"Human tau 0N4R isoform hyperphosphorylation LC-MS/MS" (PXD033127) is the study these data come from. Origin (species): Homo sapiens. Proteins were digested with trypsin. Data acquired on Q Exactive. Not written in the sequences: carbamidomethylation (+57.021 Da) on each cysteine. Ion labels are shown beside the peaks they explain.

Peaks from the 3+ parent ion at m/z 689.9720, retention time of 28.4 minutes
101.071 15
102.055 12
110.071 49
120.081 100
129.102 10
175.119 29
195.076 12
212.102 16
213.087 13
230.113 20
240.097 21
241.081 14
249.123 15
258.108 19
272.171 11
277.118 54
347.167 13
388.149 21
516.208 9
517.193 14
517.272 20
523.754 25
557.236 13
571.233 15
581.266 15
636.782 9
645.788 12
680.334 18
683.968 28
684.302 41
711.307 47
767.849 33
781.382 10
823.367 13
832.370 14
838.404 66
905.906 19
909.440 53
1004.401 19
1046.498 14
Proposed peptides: no reliable match